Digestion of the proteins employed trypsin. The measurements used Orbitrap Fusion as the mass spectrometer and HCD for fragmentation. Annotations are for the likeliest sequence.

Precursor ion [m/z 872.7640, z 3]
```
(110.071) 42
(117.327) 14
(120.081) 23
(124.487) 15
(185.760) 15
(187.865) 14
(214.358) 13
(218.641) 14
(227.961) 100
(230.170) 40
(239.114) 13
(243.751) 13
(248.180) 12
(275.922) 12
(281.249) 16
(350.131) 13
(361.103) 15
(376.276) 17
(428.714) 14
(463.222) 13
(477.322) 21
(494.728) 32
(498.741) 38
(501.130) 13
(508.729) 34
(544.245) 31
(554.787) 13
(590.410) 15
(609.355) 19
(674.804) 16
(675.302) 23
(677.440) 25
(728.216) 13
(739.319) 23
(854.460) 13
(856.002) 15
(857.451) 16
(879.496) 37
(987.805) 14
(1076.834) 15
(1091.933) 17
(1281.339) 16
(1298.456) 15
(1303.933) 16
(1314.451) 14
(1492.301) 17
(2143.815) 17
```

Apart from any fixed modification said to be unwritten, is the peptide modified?
Yes, this peptide carries a TMT 6/10/11-plex tag on the N-terminus, carbamidomethylation on C5, carbamidomethylation on C6 and a TMT 6/10/11-plex tag on K18.

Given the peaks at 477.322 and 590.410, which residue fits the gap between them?
Gap 113.088: leucine or isoleucine (L/I), residue mass 113.084.

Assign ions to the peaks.
imm. H at 110.071 | imm. F at 120.081 | tag ion at 230.170 | y1 at 376.276 | b5 2+ at 428.714 | int. FISD at 463.222 | y2 at 477.322 | b6 2+ at 508.729 | b7 2+ at 544.245 | y3 at 590.410 | b3 at 609.355 | b9 2+ at 674.804 | b9 2+ 13C at 675.302 | y4 at 677.440 | b10 2+ at 739.319 | y6 at 879.496

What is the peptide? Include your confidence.
1) [+229.1629]-LEHSC[+57.0215]C[+57.0215]AFNEFISDSITK[+229.1629] (99%)